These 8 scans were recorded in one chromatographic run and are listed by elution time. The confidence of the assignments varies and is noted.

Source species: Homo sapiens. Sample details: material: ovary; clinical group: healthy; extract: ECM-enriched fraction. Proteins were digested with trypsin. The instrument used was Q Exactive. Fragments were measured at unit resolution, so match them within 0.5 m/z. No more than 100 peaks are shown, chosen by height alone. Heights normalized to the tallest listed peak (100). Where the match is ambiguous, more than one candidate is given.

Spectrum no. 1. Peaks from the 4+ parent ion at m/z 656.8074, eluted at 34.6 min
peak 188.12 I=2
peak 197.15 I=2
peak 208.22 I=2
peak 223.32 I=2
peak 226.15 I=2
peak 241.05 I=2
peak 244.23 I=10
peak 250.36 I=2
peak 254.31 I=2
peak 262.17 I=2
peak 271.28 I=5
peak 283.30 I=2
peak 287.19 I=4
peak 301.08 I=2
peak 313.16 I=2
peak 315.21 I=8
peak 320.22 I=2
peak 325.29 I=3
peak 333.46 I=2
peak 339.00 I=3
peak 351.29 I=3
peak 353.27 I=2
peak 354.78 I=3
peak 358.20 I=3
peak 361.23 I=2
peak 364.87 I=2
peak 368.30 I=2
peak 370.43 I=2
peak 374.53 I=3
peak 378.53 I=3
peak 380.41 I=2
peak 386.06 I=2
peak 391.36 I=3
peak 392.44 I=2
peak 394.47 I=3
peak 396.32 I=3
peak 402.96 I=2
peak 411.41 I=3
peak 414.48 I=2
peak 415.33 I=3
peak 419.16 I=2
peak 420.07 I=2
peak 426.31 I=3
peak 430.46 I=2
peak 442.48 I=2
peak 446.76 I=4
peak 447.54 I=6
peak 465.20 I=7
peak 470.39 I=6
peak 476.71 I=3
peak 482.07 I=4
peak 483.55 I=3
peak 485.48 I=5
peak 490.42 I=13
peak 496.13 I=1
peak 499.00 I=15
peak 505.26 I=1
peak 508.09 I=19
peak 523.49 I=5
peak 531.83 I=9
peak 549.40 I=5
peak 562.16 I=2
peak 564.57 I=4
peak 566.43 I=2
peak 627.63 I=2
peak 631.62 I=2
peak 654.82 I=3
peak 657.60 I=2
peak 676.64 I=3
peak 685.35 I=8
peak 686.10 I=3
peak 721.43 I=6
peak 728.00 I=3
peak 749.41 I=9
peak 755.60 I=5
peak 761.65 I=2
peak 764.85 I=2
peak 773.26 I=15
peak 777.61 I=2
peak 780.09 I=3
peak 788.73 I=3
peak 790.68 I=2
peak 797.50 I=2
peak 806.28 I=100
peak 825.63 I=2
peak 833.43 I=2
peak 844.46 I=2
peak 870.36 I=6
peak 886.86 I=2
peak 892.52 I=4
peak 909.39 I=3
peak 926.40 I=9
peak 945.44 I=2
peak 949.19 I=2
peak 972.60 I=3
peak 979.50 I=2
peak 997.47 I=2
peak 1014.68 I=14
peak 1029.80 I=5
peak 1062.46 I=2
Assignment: GDRGENGSP[Oxidation]GAP[Oxidation]GAP[Oxidation]GHP[Oxidation]GPP[Oxidation]GPVGPAGK (outside chance, 35%)
What each peak is: y(10) at 892.52; y(12)^2 at 531.83; y(17)^2 at 749.41; y(18)^2 at 806.28; b(8) at 773.26; b(11) at 1014.68; b(11)^2 at 508.09; b(11)-17 at 997.47; b(11)-18^2 at 499.00; y(21)^2 or b(10)-17 at 926.40

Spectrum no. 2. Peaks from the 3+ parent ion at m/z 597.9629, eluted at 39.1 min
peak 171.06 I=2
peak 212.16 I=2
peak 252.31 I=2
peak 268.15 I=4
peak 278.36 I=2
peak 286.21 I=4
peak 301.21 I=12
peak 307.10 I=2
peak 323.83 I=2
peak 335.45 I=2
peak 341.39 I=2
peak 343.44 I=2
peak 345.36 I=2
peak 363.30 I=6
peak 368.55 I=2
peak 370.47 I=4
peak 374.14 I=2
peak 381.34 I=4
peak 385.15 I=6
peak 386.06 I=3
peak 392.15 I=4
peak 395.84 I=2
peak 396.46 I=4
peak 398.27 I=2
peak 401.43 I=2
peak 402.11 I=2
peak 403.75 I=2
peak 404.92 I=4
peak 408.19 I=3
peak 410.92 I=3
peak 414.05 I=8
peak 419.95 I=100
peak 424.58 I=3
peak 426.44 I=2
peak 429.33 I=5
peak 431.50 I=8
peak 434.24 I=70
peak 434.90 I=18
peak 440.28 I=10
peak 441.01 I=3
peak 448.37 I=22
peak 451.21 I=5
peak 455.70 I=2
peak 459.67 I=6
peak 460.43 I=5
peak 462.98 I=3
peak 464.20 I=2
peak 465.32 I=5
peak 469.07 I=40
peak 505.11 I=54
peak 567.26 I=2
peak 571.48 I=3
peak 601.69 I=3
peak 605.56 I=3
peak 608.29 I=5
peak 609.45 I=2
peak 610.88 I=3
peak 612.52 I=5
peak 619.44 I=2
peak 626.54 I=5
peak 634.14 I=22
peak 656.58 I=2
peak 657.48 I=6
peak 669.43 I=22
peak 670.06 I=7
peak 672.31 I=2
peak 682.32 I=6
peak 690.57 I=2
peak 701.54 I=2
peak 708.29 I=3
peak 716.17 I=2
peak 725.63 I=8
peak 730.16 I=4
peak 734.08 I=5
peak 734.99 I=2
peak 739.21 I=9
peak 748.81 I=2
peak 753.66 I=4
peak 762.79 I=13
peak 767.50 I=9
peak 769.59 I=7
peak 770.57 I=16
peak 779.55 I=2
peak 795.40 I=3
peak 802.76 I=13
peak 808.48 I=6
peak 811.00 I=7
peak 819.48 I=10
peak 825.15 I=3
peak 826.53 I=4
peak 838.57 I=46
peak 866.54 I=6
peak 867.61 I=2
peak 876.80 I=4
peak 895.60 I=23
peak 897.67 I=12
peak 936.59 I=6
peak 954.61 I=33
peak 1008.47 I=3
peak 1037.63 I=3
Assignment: RGPNGEAGSAGP[Oxidation]P[Oxidation]GPP[Oxidation]GLR (favoured, 70%)
What each peak is: y(3) at 345.36; y(6) at 612.52; y(7) at 725.63; y(8) at 838.57; y(8)^2 at 419.95; y(9) at 895.60; y(9)^2 at 448.37; b(9) at 826.53; b(10) at 897.67; b(11) at 954.61; b(11)-18^2 at 469.07

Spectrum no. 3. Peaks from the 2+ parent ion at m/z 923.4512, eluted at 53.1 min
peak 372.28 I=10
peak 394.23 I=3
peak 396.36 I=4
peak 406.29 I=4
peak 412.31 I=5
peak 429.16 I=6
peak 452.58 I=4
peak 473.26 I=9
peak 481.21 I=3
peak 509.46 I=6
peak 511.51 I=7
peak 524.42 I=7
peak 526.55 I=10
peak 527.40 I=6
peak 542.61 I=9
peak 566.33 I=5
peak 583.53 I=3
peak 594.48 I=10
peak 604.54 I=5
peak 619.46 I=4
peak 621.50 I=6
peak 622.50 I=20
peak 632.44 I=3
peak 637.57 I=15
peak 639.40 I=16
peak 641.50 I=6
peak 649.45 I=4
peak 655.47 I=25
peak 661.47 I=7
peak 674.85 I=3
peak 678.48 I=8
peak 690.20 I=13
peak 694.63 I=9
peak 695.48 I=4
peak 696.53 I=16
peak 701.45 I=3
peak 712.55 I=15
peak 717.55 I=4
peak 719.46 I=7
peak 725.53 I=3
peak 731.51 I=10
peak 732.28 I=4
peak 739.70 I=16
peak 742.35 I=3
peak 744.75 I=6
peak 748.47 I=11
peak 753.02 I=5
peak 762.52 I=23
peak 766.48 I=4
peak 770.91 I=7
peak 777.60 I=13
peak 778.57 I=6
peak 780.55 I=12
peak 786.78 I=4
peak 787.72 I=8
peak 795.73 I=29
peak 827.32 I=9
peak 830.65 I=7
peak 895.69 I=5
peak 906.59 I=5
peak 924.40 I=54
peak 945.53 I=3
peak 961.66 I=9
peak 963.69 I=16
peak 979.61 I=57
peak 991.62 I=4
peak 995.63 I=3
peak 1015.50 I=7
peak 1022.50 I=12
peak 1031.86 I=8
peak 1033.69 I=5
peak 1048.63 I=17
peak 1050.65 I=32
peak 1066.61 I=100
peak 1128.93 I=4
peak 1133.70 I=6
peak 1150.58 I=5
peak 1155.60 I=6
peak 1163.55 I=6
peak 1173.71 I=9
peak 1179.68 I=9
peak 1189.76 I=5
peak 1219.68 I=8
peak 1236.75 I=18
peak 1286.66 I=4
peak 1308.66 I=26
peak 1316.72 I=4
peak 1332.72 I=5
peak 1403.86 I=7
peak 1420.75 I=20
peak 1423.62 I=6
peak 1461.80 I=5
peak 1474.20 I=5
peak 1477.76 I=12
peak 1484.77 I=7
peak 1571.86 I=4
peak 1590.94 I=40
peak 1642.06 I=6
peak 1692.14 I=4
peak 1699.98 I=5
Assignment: TGPP[Oxidation]GPSGISGP[Oxidation]P[Oxidation]GPP[Oxidation]GPAGK (uncertain, 55%); else TGPP[Oxidation]GPSGISGPP[Oxidation]GP[Oxidation]P[Oxidation]GPAGK (outside chance, 10%)
What each peak is for the leading candidate: y(4) at 372.28; y(5) at 429.16; y(6) at 542.61; y(7) at 639.40; y(8) at 696.53; y(11) at 979.61; y(12) at 1066.61; y(13) at 1179.68; y(14) at 1236.75; y(16) at 1420.75; y(17) at 1477.76; y(17)^2 at 739.70; y(18) at 1590.94; b(9) at 780.55; b(13) at 1150.58; b(18) at 1571.86; b(20) at 1699.98; y(5)-17 at 412.31; y(6)-18 at 524.42; y(7)-18 at 621.50; y(7)-17 at 622.50; y(8)-18 at 678.48; y(12)-18 at 1048.63; y(14)-17 at 1219.68; y(16)-17 at 1403.86; b(8)-18 at 649.45; b(9)-18 at 762.52; b(11)-18 at 906.59; b(14)-18 at 1189.76; b(15)-18 at 1286.66

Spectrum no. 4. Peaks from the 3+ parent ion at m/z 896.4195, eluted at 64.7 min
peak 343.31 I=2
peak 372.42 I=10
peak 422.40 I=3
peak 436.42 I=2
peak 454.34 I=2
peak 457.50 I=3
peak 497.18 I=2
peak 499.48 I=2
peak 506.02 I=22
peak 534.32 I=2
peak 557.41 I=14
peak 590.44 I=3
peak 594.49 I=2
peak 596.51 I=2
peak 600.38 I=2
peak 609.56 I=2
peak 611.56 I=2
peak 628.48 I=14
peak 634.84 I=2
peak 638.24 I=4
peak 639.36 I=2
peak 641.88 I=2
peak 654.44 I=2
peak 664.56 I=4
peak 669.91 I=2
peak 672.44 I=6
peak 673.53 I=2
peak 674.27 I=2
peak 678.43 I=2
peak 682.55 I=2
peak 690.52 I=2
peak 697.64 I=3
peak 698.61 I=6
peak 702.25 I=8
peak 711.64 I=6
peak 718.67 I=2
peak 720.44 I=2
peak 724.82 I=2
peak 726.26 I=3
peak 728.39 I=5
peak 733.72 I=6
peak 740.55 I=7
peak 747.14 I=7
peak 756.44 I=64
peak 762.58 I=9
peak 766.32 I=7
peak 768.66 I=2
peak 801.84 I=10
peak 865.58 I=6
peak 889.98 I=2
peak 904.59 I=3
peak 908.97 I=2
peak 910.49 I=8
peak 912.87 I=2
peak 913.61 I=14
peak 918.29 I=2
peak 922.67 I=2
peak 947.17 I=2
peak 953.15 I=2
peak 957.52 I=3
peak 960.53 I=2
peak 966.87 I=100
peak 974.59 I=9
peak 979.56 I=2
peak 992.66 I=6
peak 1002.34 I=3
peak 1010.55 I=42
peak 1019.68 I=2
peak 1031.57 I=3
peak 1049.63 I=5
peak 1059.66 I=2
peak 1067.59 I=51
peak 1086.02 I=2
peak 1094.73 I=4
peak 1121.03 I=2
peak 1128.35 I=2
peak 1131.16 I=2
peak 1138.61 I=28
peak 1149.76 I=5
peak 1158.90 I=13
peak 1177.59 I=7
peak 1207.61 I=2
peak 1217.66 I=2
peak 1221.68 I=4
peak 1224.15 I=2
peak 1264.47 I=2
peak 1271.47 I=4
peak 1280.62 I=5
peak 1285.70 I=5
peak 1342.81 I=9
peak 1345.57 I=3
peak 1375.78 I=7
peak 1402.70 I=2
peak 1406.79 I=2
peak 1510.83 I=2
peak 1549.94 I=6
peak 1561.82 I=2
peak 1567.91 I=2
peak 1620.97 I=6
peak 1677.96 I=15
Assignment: GAP[Oxidation]GDRGEPGPP[Oxidation]GPAGFAGPP[Oxidation]GADGQPGAK (uncertain, 45%); else GAPGDRGEP[Oxidation]GPP[Oxidation]GPAGFAGPP[Oxidation]GADGQPGAK (outside chance, 20%); else GAP[Oxidation]GDRGEP[Oxidation]GPPGPAGFAGPP[Oxidation]GADGQPGAK (outside chance, 5%)
What each peak is for the leading candidate: y(6) at 557.41; y(7) at 672.44; y(10) at 913.61; y(11) at 1010.55; y(11)^2 at 506.02; y(12) at 1067.59; y(12)^2 at 534.32; y(13) at 1138.61; y(14) at 1285.70; y(15) at 1342.81; y(17) at 1510.83; y(18) at 1567.91; y(22)^2 at 966.87; b(8) at 756.44; b(10) at 910.49; b(13) at 1177.59; b(16) at 1402.70; b(18) at 1620.97; b(19) at 1677.96; b(25)^2 at 1094.73; b(26)^2 at 1158.90; y(7)-18 at 654.44; y(11)-18 at 992.66; y(12)-18 at 1049.63; b(18)-18^2 at 801.84; a(8) at 728.39; a(11) at 979.56; y(4) or y(8)^2 at 372.42; y(7) 13C at 673.53

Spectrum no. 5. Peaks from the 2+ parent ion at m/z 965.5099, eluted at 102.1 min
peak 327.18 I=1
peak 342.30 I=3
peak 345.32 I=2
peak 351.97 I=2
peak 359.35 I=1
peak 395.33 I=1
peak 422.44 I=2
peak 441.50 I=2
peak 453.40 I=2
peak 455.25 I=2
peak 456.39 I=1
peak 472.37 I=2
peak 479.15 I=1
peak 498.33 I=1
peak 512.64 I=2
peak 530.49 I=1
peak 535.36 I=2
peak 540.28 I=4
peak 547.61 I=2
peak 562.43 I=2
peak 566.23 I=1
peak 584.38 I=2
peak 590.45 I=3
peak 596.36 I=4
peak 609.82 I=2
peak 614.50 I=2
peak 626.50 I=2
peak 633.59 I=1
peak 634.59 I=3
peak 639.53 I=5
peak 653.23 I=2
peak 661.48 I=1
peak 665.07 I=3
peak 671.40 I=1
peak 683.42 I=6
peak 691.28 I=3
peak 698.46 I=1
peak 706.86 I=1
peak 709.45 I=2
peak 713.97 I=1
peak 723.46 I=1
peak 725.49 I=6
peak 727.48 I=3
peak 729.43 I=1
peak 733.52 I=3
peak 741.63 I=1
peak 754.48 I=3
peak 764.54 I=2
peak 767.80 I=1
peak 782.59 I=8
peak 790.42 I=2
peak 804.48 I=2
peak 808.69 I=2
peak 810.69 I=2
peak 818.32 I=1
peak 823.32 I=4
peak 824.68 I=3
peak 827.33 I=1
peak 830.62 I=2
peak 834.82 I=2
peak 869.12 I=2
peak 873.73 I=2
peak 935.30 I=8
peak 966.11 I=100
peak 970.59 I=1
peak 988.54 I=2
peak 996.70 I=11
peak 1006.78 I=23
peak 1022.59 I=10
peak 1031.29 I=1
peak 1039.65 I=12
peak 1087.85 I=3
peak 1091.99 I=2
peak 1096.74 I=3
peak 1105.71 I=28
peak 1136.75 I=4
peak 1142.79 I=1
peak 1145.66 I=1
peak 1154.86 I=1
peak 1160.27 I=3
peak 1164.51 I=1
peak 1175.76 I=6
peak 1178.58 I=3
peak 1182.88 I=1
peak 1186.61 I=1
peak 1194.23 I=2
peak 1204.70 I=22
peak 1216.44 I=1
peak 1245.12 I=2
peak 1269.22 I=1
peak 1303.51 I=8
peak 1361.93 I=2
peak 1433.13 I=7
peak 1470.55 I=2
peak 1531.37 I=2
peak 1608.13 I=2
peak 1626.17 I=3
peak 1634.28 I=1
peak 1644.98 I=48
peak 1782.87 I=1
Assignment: [Carbamyl]-GGKPDEVVVDGTVSSTVLK (probable, 85%)
What each peak is: y(3) at 359.35; y(5) at 547.61; y(6) at 634.59; y(7) at 733.52; y(10) at 1006.78; y(11) at 1105.71; y(12) at 1204.70; y(13) at 1303.51; y(14) at 1433.13; y(16) at 1644.98; b(5) at 498.33; b(10) at 1039.65; b(11) at 1096.74; y(3)-17 at 342.30; y(5)-17 at 530.49; y(10)-18 at 988.54; b(7)-17 at 709.45; b(10)-17 at 1022.59; b(14)-18^2 at 683.42; a(7) at 698.46

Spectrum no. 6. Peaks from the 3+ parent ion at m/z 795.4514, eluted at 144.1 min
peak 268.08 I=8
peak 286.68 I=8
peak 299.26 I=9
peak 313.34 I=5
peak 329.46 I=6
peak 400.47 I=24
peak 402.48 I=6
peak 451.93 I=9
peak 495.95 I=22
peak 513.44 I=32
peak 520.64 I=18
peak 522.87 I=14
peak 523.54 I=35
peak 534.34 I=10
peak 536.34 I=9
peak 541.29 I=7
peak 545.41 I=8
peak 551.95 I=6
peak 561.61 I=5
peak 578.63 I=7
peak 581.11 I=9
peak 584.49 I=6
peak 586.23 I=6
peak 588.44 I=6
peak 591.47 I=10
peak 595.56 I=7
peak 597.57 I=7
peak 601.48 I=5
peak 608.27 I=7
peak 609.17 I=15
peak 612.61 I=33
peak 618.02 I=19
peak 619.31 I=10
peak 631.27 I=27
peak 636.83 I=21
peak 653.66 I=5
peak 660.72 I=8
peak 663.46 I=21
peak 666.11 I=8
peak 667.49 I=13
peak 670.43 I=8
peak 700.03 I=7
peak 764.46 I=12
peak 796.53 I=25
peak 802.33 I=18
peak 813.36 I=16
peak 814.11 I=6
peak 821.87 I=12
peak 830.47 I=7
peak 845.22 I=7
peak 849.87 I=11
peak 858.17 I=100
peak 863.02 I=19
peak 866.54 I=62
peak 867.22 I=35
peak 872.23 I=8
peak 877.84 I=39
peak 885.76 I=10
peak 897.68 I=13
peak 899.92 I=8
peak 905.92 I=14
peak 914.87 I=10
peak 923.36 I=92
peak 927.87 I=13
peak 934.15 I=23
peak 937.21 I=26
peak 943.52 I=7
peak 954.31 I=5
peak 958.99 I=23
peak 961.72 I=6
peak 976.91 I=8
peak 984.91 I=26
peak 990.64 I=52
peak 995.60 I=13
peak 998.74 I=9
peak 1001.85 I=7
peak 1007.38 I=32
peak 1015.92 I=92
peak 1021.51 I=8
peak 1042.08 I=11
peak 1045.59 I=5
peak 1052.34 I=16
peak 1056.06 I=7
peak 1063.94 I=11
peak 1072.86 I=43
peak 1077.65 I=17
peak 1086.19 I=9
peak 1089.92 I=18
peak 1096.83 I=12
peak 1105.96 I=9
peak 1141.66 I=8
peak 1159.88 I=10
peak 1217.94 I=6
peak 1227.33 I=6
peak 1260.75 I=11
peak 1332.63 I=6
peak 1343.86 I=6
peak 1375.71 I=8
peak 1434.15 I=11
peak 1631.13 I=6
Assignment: QLINALQIN[Deamidated]NTAVGHALVLPAGR (uncertain, 45%); else QLINALQINN[Deamidated]TAVGHALVLPAGR (uncertain, 45%); else QLINALQ[Deamidated]INNTAVGHALVLPAGR (outside chance, 5%)
What each peak is for the leading candidate: y(4) at 400.47; y(5) at 513.44; y(6) at 612.61; y(10) at 990.64; y(10)^2 at 495.95; y(11) at 1089.92; y(11)^2 at 545.41; y(12)^2 at 581.11; y(14) at 1375.71; y(17)^2 at 866.54; y(18)^2 at 923.36; y(19)^2 at 958.99; y(20)^2 at 1015.92; b(6) at 653.66; b(16)^2 at 830.47; b(20)^2 at 1042.08; b(22)^2 at 1105.96; y(6)-17 at 595.56; b(7)-17 at 764.46; b(18)-18^2 at 927.87; b(22)-18^2 at 1096.83

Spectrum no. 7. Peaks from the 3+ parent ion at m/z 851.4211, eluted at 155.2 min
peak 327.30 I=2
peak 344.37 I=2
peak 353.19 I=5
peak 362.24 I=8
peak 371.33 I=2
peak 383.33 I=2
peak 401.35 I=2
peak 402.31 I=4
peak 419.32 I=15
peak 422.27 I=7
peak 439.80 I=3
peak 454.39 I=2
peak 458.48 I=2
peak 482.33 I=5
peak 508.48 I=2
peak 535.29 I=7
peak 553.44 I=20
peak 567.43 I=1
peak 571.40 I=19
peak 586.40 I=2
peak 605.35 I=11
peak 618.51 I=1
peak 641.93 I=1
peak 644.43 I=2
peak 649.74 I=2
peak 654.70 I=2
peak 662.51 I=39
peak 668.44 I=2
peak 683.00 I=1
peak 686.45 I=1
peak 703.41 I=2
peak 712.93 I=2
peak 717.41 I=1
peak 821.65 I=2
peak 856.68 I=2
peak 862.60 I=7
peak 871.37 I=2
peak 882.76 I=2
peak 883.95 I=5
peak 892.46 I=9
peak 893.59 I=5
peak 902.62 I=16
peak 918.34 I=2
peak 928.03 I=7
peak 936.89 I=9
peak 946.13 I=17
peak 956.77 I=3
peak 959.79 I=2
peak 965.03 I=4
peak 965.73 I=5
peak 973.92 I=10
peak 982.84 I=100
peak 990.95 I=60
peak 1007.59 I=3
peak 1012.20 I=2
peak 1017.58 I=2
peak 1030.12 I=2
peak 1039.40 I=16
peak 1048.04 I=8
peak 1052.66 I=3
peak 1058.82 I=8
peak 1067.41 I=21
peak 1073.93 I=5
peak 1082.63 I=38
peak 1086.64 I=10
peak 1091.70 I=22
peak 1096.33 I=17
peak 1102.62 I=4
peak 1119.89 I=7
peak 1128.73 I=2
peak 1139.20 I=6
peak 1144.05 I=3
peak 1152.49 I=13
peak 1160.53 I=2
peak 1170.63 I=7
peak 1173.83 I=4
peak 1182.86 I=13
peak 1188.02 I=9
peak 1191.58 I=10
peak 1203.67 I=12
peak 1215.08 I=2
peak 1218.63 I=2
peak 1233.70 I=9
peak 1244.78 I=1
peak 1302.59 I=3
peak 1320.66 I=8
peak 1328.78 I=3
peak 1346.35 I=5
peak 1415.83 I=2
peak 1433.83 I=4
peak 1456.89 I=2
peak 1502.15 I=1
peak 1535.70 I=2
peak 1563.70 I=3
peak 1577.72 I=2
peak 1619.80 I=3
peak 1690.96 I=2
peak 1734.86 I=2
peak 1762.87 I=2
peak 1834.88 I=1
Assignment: VASISLPTSCASAGTQCLISGWGNTK (secure, 99%)
What each peak is: y(3) at 362.24; y(4) at 419.32; y(5) at 605.35; y(6) at 662.51; y(8) at 862.60; y(18)^2 at 892.46; y(21)^2 at 1048.04; y(22)^2 at 1091.70; y(24)^2 at 1191.58; b(5) at 458.48; b(6) at 571.40; b(19)^2 at 902.62; b(20)^2 at 946.13; b(22)^2 at 1067.41; b(23)^2 at 1096.33; b(25)^2 at 1203.67; y(4)-18 at 401.35; y(4)-17 at 402.31; y(20)-18^2 at 982.84; y(22)-18^2 at 1082.63; y(23)-18^2 at 1139.20; y(24)-18^2 at 1182.86; b(4)-18 at 353.19; b(6)-18 at 553.44; b(13)-18 at 1170.63; b(15)-18 at 1328.78; b(20)-18^2 at 936.89; b(21)-18^2 at 965.73; y(21)-18^2 or y(21)-17^2 at 1039.40

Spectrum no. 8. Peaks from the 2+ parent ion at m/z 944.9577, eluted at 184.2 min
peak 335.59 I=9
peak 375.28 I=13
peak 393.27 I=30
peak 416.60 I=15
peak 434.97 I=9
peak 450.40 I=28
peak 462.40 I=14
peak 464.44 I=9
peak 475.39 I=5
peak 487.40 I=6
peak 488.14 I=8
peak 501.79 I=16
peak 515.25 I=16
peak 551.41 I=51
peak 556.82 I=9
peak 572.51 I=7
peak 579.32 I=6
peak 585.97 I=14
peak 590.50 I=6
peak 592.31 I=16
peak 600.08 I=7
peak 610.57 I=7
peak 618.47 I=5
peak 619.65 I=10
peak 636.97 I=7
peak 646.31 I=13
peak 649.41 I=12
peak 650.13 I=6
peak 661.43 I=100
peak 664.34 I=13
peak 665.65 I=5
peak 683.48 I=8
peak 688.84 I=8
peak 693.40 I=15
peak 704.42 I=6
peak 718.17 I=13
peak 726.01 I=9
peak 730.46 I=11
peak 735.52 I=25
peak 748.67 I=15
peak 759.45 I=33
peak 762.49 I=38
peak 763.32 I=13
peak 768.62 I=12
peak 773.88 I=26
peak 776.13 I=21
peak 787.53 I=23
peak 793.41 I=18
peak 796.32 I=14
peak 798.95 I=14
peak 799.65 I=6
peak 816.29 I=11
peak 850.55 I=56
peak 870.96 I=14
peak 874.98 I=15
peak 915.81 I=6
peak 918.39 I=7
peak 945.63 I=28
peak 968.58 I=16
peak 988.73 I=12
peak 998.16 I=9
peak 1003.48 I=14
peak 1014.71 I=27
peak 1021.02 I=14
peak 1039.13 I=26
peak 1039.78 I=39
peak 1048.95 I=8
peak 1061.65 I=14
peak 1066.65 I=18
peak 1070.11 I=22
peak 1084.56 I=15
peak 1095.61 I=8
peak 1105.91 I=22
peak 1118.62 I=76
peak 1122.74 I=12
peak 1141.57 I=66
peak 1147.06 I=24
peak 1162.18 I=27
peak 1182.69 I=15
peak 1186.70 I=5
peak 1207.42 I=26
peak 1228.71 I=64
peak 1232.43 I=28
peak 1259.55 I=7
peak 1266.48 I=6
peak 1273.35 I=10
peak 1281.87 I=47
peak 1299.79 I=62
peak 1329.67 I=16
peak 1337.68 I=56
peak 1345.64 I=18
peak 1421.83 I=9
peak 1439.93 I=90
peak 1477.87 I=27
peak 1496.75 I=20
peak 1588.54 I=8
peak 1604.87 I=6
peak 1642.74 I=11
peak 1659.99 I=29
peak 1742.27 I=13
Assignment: [Carbamyl]-IFASQASGFSDALTGM[Oxidation]VK (probable, 90%)
What each peak is: y(3) at 393.27; y(4) at 450.40; y(5) at 551.41; y(6) at 664.34; y(7) at 735.52; y(8) at 850.55; y(10) at 1084.56; y(11) at 1141.57; y(12) at 1228.71; y(13) at 1299.79; y(16)^2 at 793.41; b(3) at 375.28; b(4) at 462.40; b(5) at 590.50; b(6) at 661.43; b(10) at 1039.78; b(14) at 1439.93; b(15) at 1496.75; y(10)-18 at 1066.65; b(5)-18 at 572.51; b(7)-18 at 730.46; b(8)-18 at 787.53; b(14)-18 at 1421.83